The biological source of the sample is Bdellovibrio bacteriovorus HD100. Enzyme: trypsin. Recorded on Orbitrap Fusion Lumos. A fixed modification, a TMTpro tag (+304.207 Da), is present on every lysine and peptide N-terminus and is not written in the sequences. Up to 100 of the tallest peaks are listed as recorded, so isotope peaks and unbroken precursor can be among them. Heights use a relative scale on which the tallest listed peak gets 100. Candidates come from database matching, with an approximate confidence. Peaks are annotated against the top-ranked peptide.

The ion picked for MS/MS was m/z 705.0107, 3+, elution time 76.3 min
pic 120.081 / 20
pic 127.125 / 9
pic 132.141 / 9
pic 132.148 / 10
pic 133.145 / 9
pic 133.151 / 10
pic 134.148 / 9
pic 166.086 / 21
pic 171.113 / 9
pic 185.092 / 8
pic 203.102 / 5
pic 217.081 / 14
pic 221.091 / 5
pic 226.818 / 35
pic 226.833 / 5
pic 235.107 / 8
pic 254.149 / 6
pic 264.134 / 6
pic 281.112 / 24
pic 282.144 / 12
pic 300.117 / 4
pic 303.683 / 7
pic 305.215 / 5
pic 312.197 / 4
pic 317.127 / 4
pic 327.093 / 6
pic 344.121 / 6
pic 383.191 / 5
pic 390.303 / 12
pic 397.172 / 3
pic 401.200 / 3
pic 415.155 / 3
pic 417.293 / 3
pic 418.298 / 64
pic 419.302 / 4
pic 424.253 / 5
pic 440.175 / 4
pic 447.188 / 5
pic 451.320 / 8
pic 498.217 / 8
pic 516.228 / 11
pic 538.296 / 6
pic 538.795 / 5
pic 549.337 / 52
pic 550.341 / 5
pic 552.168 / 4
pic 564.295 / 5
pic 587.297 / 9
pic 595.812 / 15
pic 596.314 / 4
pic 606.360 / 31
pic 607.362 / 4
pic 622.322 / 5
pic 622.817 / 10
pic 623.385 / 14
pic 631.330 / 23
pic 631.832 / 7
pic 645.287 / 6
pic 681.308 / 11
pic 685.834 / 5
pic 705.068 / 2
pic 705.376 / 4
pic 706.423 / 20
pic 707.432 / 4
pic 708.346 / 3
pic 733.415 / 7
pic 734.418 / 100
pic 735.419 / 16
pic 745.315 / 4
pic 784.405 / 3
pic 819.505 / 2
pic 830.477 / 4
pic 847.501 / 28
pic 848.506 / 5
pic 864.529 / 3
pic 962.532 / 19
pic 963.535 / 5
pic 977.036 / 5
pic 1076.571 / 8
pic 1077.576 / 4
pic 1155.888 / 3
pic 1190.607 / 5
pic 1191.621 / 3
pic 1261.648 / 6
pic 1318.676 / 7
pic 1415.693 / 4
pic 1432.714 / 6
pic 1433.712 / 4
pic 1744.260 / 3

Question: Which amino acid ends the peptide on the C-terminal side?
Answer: Phenylalanine [F].

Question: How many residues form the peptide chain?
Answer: Residues: 17.

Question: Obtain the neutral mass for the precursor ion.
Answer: A neutral mass of 2112.010 Da follows from (m/z − 1.00728) × 3.

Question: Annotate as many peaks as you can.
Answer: immonium F 120.081, reporter ion 127.125, reporter ion 132.141, reporter ion 132.148, reporter ion 133.145, reporter ion 133.151, reporter ion 134.148, y1+ 166.086, int(TT-H2O) 185.092, int(TT) 203.102, int(TD) 217.081, y2+ 281.112, whole tag 305.215, int(MGQ) 317.127, int(DNN) 344.121, a1+ 390.303, int(PTTT) 401.200, int(DNNA) 415.155, b1+ 418.298, b1+ isotope 419.302, int(PTTTD) 516.228, b2+ 549.337, b2+ isotope 550.341, b3+ 606.360, b3+ isotope 607.362, y6+ 681.308, a4+ 706.423, a4+ isotope 707.432, b4+ 734.418, b4+ isotope 735.419, a5+ 819.505, b5-NH3+ 830.477, b5+ 847.501, b5+ isotope 848.506, b6+ 962.532, b6+ isotope 963.535, b7+ 1076.571, b7+ isotope 1077.576, b8+ 1190.607, b9+ 1261.648, b10+ 1318.676, b11-NH3+ 1415.693, b11+ 1432.714, b11+ isotope 1433.712

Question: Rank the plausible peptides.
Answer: IMGQIDNNAGNPTTTDF, probability 0.99

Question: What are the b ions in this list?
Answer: b1, b2, b3, b4, b5, b6, b7, b8, b9, b10 and b11.

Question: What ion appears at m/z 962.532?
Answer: For m/z 962.532, the assignment is b6+: the first 6 residues (IMGQID), charge 1+.

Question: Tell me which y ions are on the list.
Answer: y1, y2 and y6.